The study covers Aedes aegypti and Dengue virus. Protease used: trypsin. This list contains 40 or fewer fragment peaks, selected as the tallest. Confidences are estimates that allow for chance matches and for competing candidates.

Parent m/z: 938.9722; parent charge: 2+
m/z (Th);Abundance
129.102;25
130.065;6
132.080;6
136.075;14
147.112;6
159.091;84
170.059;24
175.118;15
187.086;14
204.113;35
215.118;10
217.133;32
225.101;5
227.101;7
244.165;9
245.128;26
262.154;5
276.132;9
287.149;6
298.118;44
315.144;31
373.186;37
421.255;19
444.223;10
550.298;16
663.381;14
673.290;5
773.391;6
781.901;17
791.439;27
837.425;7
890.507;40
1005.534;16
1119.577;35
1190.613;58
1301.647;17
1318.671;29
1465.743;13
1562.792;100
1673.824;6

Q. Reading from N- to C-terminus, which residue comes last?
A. Arginine [R].

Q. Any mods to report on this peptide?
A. No, there is none to report.

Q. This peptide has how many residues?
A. The peptide has 15 residues.

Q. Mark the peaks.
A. {"y1 +R": 175.118, "y3 +FV": 421.255, "y4 +E": 550.298, "y5 +L": 663.381, "y6 +Q": 791.439, "y7 +V": 890.507, "y8 +D": 1005.534, "y9 +N": 1119.577, "y10 +A": 1190.613, "y11 +Q": 1318.671, "y12 +F": 1465.743, "y13 +P": 1562.792, "y13^2+": 781.901, "b2 +WQ": 315.144, "y11-17": 1301.647, "y13-17^2+": 773.391, "y14-17": 1673.824, "b2-17": 298.118, "a2": 287.149, "int(PF-28)": 217.133, "int(PF)": 245.128, "int(FQ)": 276.132, "int(QPF)": 373.186, "int(PFQA)": 444.223, "int(PFQAND)": 673.290, "imm(W)": 159.091}

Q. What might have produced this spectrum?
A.
1. WQPFQANDVQLEFVR [very strong, 99%]

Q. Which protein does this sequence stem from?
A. Dolichyl-diphosphooligosaccharide--protein glycosyltransferase 48 kDa subunit (AaeL_AAEL002174, Q17J35, Aedes aegypti), residues 327 to 341 (other genes whose proteins hold it: 2).